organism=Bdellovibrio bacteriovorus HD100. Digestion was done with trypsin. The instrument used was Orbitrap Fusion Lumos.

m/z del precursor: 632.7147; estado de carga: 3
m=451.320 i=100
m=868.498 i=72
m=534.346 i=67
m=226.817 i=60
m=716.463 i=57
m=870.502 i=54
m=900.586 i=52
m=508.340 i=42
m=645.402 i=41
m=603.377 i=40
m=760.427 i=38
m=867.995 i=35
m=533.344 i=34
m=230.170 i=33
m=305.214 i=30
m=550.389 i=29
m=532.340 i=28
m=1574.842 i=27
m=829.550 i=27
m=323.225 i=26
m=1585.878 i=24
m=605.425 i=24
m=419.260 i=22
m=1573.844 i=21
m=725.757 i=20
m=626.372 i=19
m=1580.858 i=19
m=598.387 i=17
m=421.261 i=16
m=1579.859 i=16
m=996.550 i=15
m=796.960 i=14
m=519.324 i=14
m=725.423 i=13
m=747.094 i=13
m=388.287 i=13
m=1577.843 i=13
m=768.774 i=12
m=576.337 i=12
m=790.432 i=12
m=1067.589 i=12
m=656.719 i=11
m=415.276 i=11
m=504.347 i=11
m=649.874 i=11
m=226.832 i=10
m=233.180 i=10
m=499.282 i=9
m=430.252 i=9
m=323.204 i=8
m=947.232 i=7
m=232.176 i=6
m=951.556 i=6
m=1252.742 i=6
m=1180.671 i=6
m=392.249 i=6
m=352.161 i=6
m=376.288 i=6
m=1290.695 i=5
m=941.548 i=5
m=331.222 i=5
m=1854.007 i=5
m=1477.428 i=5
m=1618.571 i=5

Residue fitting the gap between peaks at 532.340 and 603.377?
Difference 71.037, in line with alanine (A) (residue mass 71.037).

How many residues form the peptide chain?
The peptide is 12 residues long.

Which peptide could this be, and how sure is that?
1) (+304.21)-NIAIIAHVDHGK(+304.21)	very high

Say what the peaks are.
tag ion at 305.214, y3^2 at 323.204, int HVD at 352.161, b1 at 419.260, y5^2 at 430.252, y1 at 451.320, a2 at 504.347, y2 at 508.340, b7^2 at 519.324, b2 at 532.340, b3 at 603.377, b9^2 at 626.372, y3 at 645.402, b4 at 716.463, y4 at 760.427, b5 at 829.550, b6 at 900.586, y6 at 996.550, y7 at 1067.589, y8 at 1180.671

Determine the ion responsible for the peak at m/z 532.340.
For m/z 532.340, the assignment is b2: the first 2 residues (NI), charge 1+.